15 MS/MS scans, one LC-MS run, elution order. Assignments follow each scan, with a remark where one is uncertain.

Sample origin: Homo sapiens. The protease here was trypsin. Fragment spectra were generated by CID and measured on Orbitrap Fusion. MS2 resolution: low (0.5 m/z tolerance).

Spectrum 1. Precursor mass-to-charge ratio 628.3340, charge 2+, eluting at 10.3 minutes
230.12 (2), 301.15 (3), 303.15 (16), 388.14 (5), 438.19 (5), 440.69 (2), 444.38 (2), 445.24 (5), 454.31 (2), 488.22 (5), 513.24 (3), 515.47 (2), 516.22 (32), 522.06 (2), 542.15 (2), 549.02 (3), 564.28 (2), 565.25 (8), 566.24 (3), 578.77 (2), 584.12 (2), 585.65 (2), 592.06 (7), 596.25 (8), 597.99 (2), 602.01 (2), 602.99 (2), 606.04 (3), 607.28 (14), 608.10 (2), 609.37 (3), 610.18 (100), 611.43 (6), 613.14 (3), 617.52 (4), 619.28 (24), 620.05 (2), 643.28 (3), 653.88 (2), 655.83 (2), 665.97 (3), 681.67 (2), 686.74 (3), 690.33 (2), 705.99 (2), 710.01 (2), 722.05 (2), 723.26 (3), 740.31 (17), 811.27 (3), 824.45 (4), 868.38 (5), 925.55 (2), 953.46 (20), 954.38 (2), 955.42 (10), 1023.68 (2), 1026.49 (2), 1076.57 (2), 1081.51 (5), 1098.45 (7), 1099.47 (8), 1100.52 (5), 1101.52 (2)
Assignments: {"b1": 301.15, "y2": 303.15, "b2": 388.14, "b3": 445.24, "a4": 488.22, "b4": 516.22, "precursor-H2O^2": 619.28, "y6": 643.28, "y7-NH3": 723.26, "y7": 740.31, "y8": 811.27, "b8": 824.45, "y9": 868.38, "b9": 953.46, "b9 M+1": 954.38, "y10": 955.42, "b10": 1081.51}
Peptide call: [TMT6plex]-ASGAPPGGQ[Deamidated]QR - highly likely, 95%
Calculated monoisotopic mass: 1254.6520 Da
Taxon: Homo sapiens
Precursor neutral mass: 1254.653 Da
Order not fixed by the main ion series: P6-G8

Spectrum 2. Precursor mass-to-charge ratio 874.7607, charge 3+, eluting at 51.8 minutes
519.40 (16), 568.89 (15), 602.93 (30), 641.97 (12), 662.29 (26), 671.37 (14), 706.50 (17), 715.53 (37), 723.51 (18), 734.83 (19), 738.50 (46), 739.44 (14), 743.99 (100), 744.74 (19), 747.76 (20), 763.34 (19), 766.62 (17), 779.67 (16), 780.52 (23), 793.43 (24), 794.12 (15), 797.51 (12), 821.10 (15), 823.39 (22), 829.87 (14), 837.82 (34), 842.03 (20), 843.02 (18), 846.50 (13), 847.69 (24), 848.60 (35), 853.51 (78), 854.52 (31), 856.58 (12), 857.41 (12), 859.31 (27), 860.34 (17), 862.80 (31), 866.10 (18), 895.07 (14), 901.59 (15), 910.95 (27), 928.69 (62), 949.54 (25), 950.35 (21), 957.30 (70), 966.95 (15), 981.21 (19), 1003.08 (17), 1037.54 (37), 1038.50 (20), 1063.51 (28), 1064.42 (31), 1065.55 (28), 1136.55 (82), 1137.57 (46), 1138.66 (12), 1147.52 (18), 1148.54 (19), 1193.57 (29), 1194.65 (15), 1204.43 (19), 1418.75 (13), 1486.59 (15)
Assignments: {"y12^2": 602.93, "y6": 662.29, "b5": 671.37, "y14^2": 715.53, "b14^2": 738.50, "y15^2": 743.99, "y7": 763.34, "y16^2": 793.43, "b16^2": 837.82, "b17^2": 866.10, "y9": 949.54, "b19^2": 981.21, "b9": 1037.54, "b9 M+1": 1038.50, "b10": 1136.55, "b10 M+1": 1137.57, "y11": 1147.52, "b11": 1193.57, "b11 M+1": 1194.65, "y12": 1204.43, "b13": 1418.75, "y15": 1486.59}
Peptide call: [TMT6plex]-TGP[Oxidation]P[Oxidation]GPP[Oxidation]GVVGPQGPTGETGPM[Oxidation]GER - less likely, 20%; [TMT6plex]-TGP[Oxidation]P[Oxidation]GPP[Oxidation]GVVGPQGPTGETGP[Oxidation]MGER - less likely, 10%
Precursor neutral mass: 2621.260 Da

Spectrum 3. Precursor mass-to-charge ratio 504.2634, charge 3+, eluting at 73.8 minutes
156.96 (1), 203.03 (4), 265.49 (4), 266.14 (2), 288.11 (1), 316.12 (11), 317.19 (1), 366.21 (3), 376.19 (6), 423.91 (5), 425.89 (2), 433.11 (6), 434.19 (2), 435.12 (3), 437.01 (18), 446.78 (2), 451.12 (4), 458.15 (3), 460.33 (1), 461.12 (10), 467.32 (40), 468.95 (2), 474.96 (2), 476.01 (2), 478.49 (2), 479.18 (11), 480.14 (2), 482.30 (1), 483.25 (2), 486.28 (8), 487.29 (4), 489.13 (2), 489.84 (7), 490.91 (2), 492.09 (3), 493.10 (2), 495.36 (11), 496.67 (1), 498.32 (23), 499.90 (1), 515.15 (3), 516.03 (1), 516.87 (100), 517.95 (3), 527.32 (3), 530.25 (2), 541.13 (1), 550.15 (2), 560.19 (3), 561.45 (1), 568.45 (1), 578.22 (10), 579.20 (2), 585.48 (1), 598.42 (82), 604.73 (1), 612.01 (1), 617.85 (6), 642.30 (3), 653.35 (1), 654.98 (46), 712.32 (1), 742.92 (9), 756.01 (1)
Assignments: {"b2": 203.03, "b3": 316.12, "y4^2": 366.21, "y1": 376.19, "y5^2": 423.91, "y9^3": 437.01, "b4-H2O": 461.12, "y6^2": 467.32, "b4": 479.18, "b4 M+1": 480.14, "y2-H2O": 495.36, "precursor-H2O^3": 498.32, "y7^2": 516.87, "b5": 578.22, "b5 M+1": 579.20, "y8^2": 598.42, "y9^2": 654.98}
Peptide call: SDLYVSDAFHK[TMT6plex] - almost certain, 99%
Calculated monoisotopic mass: 1509.7666 Da
Taxon: Bos taurus
Precursor neutral mass: 1509.768 Da
Order not fixed by the main ion series: S1-D2, A8-H10

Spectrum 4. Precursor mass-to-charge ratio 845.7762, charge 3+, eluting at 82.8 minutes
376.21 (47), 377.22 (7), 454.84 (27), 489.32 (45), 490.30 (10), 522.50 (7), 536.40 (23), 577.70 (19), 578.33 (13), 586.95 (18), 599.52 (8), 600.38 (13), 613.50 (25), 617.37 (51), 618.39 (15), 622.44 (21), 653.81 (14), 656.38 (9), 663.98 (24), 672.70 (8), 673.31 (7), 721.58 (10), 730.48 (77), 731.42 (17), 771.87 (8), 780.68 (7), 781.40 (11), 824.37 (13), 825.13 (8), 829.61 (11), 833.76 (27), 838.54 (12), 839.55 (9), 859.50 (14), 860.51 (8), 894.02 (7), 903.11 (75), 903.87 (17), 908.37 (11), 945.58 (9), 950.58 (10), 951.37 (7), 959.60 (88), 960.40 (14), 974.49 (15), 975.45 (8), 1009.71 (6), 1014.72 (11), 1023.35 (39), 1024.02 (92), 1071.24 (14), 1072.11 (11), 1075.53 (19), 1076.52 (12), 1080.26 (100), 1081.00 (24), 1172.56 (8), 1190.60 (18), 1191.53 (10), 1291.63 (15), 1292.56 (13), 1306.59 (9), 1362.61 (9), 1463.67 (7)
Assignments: {"y1": 376.21, "y1 M+1": 377.22, "b6^2": 454.84, "y2": 489.32, "y2 M+1": 490.30, "b7^2": 536.40, "b8^2": 586.95, "y3-NH3": 600.38, "b9-H2O^2": 613.50, "y3": 617.37, "y3 M+1": 618.39, "b9^2": 622.44, "b4": 656.38, "y4": 730.48, "y4 M+1": 731.42, "b12-H2O^2": 771.87, "b12^2": 780.68, "b13^2": 838.54, "y5": 859.50, "y5 M+1": 860.51, "b14-H2O^2": 894.02, "b14^2": 903.11, "b6": 908.37, "b15-H2O^2": 950.58, "b15^2": 959.60, "y6": 974.49, "y6 M+1": 975.45, "b16^2": 1023.35, "y7": 1075.53, "y7 M+1": 1076.52, "b17^2": 1080.26, "y8": 1190.60, "y8 M+1": 1191.53, "y9": 1291.63, "y9 M+1": 1292.56, "y10": 1362.61, "y11": 1463.67}
Peptide call: [TMT6plex]-VQAQHDYTATDTDELQLK[TMT6plex] as its M+1 isotope - highly likely, 90%
Calculated monoisotopic mass: 2533.3066 Da
Taxon: Homo sapiens
Precursor neutral mass: 2534.307 Da (M+1 peak)
Order not fixed by the main ion series: V1-Q4, H5-D6

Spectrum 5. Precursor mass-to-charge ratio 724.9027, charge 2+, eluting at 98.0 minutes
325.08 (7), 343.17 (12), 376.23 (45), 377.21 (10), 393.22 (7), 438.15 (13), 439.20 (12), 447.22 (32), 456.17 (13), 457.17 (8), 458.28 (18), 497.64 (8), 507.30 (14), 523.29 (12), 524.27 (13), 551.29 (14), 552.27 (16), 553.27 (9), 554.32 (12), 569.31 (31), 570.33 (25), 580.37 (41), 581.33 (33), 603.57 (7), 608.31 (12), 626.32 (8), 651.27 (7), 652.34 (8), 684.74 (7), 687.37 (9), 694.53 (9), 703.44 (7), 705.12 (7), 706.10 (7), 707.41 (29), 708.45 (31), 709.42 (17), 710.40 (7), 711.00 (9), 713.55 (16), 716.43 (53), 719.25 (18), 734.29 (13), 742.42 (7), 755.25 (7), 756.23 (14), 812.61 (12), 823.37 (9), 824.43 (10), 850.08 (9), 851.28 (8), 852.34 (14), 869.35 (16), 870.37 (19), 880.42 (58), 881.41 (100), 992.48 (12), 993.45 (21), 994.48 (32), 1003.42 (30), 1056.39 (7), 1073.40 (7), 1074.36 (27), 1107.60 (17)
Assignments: {"b3-H2O": 325.08, "b3": 343.17, "y1": 376.23, "y1 M+1": 377.21, "b4-H2O": 438.15, "b4": 456.17, "y2": 523.29, "b5-H2O": 551.29, "b5-NH3": 552.27, "b5": 569.31, "y3": 580.37, "y10^2": 603.57, "b6-H2O": 608.31, "b6": 626.32, "y4": 651.27, "y5": 708.45, "y5 M+1": 709.42, "y6": 823.37, "b9-NH3": 852.34, "b9": 869.35, "y7": 880.42, "y8": 993.45, "b11-NH3": 1056.39, "b11": 1073.40}
Peptide call: ENVLIGDGAGFK[TMT6plex] - almost certain, 99%
Calculated monoisotopic mass: 1447.7874 Da
Taxon: Homo sapiens
Precursor neutral mass: 1447.791 Da
Order not fixed by the main ion series: E1-N2

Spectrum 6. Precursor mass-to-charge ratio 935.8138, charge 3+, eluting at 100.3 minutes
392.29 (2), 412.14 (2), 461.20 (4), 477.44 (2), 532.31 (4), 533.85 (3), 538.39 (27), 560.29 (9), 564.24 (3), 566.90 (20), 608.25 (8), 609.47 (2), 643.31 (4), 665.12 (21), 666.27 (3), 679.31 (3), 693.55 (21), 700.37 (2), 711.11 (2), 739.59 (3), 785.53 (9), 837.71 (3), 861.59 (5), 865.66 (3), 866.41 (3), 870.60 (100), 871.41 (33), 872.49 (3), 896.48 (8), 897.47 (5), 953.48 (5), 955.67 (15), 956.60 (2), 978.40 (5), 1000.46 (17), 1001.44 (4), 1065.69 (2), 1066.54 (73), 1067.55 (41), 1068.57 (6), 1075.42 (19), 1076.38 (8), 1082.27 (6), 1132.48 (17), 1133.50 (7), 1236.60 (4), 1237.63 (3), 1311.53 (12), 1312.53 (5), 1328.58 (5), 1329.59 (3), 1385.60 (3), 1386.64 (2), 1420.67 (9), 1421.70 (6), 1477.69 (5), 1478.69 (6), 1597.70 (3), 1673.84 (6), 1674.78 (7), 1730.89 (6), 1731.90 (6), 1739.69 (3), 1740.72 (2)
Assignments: no ion series assigned
Peptide call: no confident match
Precursor neutral mass: 2804.420 Da

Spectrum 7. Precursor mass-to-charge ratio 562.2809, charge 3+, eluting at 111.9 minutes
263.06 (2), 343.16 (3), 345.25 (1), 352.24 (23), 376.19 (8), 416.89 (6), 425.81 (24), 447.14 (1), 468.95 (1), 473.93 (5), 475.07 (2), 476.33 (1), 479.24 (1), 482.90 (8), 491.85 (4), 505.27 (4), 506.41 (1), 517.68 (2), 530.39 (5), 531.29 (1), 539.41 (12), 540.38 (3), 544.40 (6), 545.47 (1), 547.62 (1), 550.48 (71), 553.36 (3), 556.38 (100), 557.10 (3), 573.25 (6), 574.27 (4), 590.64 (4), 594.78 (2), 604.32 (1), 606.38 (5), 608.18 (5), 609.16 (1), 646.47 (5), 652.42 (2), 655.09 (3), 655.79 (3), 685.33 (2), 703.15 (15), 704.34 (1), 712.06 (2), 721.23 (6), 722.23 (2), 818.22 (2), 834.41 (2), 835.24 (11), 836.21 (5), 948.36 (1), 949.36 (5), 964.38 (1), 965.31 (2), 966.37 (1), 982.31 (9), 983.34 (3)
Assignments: {"b2": 263.06, "b6-H2O^2 or y4^2": 352.24, "y1": 376.19, "y5^2": 425.81, "y6^2": 482.90, "b8^2": 491.85, "y2": 505.27, "y2 M+1": 506.41, "y7^2": 539.41, "precursor-H2O^3": 556.38, "b10^2": 590.64, "y8-H2O^2": 594.78, "y3": 606.38, "b5": 608.18, "b5 M+1": 609.16, "b6": 721.23, "b6 M+1": 722.23, "b7-NH3": 818.22, "b7": 835.24, "b7 M+1": 836.21, "b8-NH3": 965.31, "b8-NH3 M+1": 966.37, "b8": 982.31, "b8 M+1": 983.34}
Peptide call: FDTDELNFPTEK[TMT6plex] - almost certain, 99%
Calculated monoisotopic mass: 1683.8195 Da
Taxon: Homo sapiens
Precursor neutral mass: 1683.821 Da
Order not fixed by the main ion series: F1-D2, T3-E5

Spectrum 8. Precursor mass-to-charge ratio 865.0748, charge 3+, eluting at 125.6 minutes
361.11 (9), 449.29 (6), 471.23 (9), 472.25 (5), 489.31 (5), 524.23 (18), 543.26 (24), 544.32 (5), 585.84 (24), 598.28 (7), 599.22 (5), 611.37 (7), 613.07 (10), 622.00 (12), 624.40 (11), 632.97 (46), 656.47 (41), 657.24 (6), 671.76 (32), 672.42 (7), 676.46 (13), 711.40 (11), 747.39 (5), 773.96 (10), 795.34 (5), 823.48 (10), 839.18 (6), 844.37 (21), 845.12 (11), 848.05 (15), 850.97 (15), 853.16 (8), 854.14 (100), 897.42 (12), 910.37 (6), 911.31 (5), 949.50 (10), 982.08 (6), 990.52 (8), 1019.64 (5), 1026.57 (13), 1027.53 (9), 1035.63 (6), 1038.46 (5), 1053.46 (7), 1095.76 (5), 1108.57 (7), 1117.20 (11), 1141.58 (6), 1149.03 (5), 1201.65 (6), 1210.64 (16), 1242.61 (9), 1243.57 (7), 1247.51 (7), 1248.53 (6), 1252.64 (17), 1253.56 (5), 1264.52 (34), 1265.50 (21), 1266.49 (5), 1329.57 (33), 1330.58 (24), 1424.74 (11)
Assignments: {"y2": 361.11, "y3": 524.23, "b3": 543.26, "b3 M+1": 544.32, "b9^2": 622.00, "y9^2": 632.97, "b10-H2O^2": 656.47, "y10^2": 676.46, "b5": 711.40, "y5": 795.34, "b6": 897.42, "y6": 910.37, "b7 or b16-H2O^2": 1026.57, "b16^2": 1035.63, "y7": 1038.46, "b17^2": 1117.20, "b8": 1141.58, "b9": 1242.61, "b9 M+1": 1243.57, "y9-NH3": 1247.51, "y9-NH3 M+1": 1248.53, "y9": 1264.52, "y9 M+1": 1265.50, "b10": 1329.57, "b10 M+1": 1330.58}
Peptide call: [TMT6plex]-ELAPAWEDTSPEQDNR[Deamidated]YWR - almost certain, 98%
Calculated monoisotopic mass: 2592.2084 Da
Taxon: Homo sapiens
Precursor neutral mass: 2592.203 Da
Order not fixed by the main ion series: E1-A3, P4-A5, E7-D8, P11-E12, N15-R16, W18-R19

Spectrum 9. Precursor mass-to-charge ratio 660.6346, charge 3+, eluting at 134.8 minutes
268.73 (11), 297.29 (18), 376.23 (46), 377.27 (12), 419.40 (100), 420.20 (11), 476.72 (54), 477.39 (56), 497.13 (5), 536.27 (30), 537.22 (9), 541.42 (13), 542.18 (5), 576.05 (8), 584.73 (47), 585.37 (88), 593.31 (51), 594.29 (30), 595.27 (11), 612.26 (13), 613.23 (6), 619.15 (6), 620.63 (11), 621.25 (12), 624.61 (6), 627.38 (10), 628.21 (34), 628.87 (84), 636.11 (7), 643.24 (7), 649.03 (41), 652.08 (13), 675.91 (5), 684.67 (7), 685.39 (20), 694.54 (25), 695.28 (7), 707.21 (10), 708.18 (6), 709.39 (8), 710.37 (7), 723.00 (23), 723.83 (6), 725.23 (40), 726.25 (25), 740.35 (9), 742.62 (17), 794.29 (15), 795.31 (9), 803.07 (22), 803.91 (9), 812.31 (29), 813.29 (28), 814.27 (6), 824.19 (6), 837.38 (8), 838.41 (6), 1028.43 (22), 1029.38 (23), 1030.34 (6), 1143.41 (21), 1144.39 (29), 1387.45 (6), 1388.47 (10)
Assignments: {"y2^2": 268.73, "y3^2": 297.29, "y1": 376.23, "y1 M+1": 377.27, "y5^2": 419.40, "y6^2": 476.72, "b4": 497.13, "y2": 536.27, "y2 M+1": 537.22, "y7^2": 541.42, "y8^2": 584.73, "y3": 593.31, "b5": 612.26, "b5 M+1": 613.23, "b11^2": 621.25, "y9^2": 628.21, "y10-H2O^2": 675.91, "y10^2": 684.67, "b12^2": 694.54, "b6-H2O": 707.21, "b6-H2O M+1": 708.18, "b13^2": 723.00, "b6": 725.23, "b6 M+1": 726.25, "y4": 740.35, "y11^2": 742.62, "b14^2": 803.07, "b7": 812.31, "y12^2": 824.19, "y5": 837.38, "y5 M+1": 838.41, "b9": 1028.43, "b10": 1143.41, "b12": 1387.45}
Peptide call: EGFYDLSSEDPFGC[Carbamidomethyl]K[TMT6plex] - almost certain, 99%
Calculated monoisotopic mass: 1978.8821 Da
Taxon: Homo sapiens
Precursor neutral mass: 1978.882 Da
Order not fixed by the main ion series: E1-F3

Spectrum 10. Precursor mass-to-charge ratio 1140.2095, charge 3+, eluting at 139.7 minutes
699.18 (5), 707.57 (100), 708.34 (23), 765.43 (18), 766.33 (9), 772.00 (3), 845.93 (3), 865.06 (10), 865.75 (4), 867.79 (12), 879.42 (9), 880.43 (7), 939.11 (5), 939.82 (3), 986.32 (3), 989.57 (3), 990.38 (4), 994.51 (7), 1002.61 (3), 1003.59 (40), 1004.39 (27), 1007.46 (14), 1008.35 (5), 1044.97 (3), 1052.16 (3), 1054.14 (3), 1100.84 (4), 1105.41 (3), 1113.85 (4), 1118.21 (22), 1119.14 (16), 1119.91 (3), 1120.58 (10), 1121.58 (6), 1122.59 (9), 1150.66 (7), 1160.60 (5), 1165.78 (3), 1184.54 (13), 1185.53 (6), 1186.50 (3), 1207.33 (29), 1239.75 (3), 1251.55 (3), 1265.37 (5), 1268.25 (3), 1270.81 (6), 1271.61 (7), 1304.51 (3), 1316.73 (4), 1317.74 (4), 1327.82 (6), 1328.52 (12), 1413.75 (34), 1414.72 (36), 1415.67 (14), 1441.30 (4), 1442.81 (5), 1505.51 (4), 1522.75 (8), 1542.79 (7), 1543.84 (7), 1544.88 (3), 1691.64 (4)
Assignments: {"y10^2": 707.57, "y4": 765.43, "y4 M+1": 766.33, "b12^2": 845.93, "y12^2": 865.06, "y5": 879.42, "y5 M+1": 880.43, "y6-H2O": 989.57, "b14^2": 1003.59, "y6": 1007.46, "y6 M+1": 1008.35, "y7": 1120.58, "y7 M+1": 1121.58, "y9": 1316.73, "y9 M+1": 1317.74, "y10": 1413.75, "y10 M+1": 1414.72, "y11": 1542.79, "y11 M+1": 1543.84}
Peptide call: [TMT6plex]-KPEDWDEEMDGEWEPPVIQNPEYK[TMT6plex] - more likely than not, 65%; K[TMT6plex]PEDWDEEMDGEWEPPVIQNPEYK[TMT6plex] - less likely, 20%
Taxon: Homo sapiens
Precursor neutral mass: 3417.607 Da

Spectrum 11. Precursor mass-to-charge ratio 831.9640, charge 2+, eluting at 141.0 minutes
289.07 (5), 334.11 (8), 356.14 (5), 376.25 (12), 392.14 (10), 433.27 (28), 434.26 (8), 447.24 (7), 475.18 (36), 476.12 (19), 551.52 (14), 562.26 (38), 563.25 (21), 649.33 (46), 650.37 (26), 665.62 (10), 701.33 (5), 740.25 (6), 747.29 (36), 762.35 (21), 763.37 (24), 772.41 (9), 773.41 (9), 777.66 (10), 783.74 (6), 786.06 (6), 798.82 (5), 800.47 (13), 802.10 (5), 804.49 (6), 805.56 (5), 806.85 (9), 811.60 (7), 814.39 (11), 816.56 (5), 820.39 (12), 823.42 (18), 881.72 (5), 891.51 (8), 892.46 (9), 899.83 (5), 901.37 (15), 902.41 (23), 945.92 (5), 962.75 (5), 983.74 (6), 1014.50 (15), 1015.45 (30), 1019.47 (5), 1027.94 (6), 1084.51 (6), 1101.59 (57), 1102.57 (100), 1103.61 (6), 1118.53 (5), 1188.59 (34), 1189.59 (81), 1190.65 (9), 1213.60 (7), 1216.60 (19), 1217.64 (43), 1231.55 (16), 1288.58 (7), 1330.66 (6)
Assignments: {"b3": 334.11, "y1": 376.25, "y2": 433.27, "y2 M+1": 434.26, "b4": 447.24, "y8^2": 551.52, "y3 or b5": 562.26, "y4": 649.33, "y4 M+1": 650.37, "y10^2": 665.62, "y11^2": 747.29, "y5": 762.35, "b7": 772.41, "y6": 891.51, "b8": 901.37, "b9": 1014.50, "y8": 1101.59, "b11-NH3": 1213.60, "y9": 1216.60}
Peptide call: VAYLDPLELSEGK[TMT6plex] - almost certain, 99%
Calculated monoisotopic mass: 1661.9079 Da
Taxon: Homo sapiens
Precursor neutral mass: 1661.913 Da
Order not fixed by the main ion series: V1-A2, P6-L7, S10-E11

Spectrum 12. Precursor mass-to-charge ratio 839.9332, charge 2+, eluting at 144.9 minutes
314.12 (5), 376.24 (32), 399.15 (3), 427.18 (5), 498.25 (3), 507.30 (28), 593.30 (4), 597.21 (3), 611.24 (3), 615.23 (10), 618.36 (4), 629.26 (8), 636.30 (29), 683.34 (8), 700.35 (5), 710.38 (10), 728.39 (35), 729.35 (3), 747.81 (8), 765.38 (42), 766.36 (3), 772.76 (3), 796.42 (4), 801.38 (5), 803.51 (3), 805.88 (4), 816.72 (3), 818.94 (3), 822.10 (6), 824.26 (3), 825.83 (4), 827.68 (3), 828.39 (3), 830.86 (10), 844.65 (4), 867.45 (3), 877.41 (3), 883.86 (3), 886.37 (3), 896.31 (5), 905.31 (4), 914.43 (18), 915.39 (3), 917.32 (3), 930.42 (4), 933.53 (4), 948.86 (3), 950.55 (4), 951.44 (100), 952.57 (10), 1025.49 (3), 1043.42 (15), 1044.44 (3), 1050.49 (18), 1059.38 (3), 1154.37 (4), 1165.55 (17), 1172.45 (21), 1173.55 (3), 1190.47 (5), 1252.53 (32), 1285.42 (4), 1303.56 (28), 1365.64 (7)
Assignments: {"b3": 314.12, "y1": 376.24, "a4": 399.15, "b4": 427.18, "y2": 507.30, "b6-H2O": 611.24, "b6": 629.26, "y3": 636.30, "y9^2": 683.34, "a7": 700.35, "b7-H2O": 710.38, "b7": 728.39, "b7 M+1": 729.35, "y10^2": 747.81, "y4": 765.38, "y4 M+1": 766.36, "precursor-H2O^2": 830.86, "b8-H2O": 896.31, "b8": 914.43, "b8 M+1": 915.39, "y5-H2O": 933.53, "y5": 951.44, "y5 M+1": 952.57, "b9-H2O": 1025.49, "b9": 1043.42, "b9 M+1": 1044.44, "y6": 1050.49, "y7": 1165.55, "b10": 1172.45, "b10 M+1": 1173.55, "y8": 1252.53, "b11": 1303.56, "y9": 1365.64}
Peptide call: LAEISDVWEEMK[TMT6plex] - almost certain, 99%
Calculated monoisotopic mass: 1677.8487 Da
Taxon: Homo sapiens
Precursor neutral mass: 1677.852 Da
Order not fixed by the main ion series: L1-A2

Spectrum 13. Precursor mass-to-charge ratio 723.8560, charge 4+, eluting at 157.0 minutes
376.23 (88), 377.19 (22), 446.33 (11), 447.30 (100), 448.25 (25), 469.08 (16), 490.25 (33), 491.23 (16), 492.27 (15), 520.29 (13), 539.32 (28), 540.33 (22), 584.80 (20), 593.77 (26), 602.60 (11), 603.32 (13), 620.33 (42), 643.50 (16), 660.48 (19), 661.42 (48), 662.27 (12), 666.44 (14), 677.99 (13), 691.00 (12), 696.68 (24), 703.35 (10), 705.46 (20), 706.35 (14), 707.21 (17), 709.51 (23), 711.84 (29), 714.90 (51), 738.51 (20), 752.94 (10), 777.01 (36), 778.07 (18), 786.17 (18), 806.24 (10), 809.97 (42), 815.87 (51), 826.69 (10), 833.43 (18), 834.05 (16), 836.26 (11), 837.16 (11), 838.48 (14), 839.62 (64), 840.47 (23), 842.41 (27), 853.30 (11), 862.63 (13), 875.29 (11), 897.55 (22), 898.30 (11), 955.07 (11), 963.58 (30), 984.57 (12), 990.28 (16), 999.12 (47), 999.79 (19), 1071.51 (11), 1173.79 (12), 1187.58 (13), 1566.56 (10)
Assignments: {"y1": 376.23, "y1 M+1": 377.19, "a2": 446.33, "y2": 447.30, "y2 M+1": 448.25, "b3-H2O": 603.32, "b9^2": 620.33, "y4": 661.42, "y4 M+1": 662.27, "b12-H2O^2": 777.01, "b12^2": 786.17, "b13-H2O^2": 833.43, "b5": 836.26, "b13^2": 842.41, "y14^2": 862.63, "b15^2": 963.58, "b16^2": 999.12, "b17-H2O^2": 1071.51, "b19^2": 1173.79}
Peptide call: [TMT6plex]-DEFTNTC[Carbamidomethyl]AADSEIELAYADVAK[TMT6plex] as its M+1 isotope - highly likely, 90%
Calculated monoisotopic mass: 2890.3948 Da
Taxon: Homo sapiens
Precursor neutral mass: 2891.395 Da (M+1 peak)
Order not fixed by the main ion series: D1-N5, T6-A8, D10-E12, E14-L15, Y17-A18

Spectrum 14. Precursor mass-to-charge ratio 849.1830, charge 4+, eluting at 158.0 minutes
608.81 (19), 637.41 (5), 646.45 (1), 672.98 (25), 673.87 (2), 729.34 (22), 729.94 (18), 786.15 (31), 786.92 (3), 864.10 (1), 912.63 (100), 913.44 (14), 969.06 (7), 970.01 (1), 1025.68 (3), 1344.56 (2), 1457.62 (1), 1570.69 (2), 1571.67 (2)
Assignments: {"y15^3": 608.81, "b12^2": 637.41, "b13^2": 672.98, "b14^2": 729.34, "b15^2": 786.15, "y15^2": 912.63, "y16^2": 969.06, "y17^2": 1025.68, "b13": 1344.56, "b14": 1457.62, "b15": 1570.69, "b15 M+1": 1571.67}
Peptide call: SPEEGAETPVYLALLPPDAEGPHGQFVSEK[TMT6plex] - about even, 60%
Precursor neutral mass: 3392.703 Da

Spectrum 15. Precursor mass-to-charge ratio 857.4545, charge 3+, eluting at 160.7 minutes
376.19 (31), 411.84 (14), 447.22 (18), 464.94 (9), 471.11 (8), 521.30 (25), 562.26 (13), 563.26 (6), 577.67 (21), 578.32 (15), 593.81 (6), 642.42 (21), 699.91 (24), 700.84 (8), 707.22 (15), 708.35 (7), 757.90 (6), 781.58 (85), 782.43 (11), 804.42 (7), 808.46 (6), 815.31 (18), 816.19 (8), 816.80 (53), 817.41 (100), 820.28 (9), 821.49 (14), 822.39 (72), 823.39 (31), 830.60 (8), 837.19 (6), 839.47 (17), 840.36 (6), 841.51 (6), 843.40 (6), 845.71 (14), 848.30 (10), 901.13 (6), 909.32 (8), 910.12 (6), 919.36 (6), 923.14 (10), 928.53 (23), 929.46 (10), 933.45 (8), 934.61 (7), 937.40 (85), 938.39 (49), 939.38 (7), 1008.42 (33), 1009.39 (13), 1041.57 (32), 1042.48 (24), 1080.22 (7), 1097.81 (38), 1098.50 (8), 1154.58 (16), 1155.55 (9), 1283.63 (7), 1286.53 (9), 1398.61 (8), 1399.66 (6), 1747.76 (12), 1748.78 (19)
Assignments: {"y1": 376.19, "y5^2": 411.84, "y2": 447.22, "b6^2": 464.94, "b7^2": 521.30, "y3": 562.26, "y3 M+1": 563.26, "b9^2": 642.42, "b10^2 or y10-NH3^2": 699.91, "b11^2": 781.58, "y5-H2O": 804.42, "b5": 815.31, "b5 M+1": 816.19, "b12^2": 817.41, "y12^2": 821.49, "y5": 822.39, "y5 M+1": 823.39, "y6-H2O": 919.36, "b14^2": 923.14, "b6": 928.53, "b6 M+1": 929.46, "y6": 937.40, "y6 M+1": 938.39, "y7": 1008.42, "y7 M+1": 1009.39, "b7": 1041.57, "b17^2": 1097.81, "b8": 1154.58, "b8 M+1": 1155.55, "b9": 1283.63, "y9": 1286.53, "b10": 1398.61, "b10 M+1": 1399.66, "b13": 1747.76}
Peptide call: [TMT6plex]-QQETVIILEDYADPYDAK[TMT6plex] as its M+1 isotope - almost certain, 99%
Calculated monoisotopic mass: 2568.3365 Da
Taxon: Homo sapiens
Precursor neutral mass: 2569.342 Da (M+1 peak)
Order not fixed by the main ion series: Q1-V5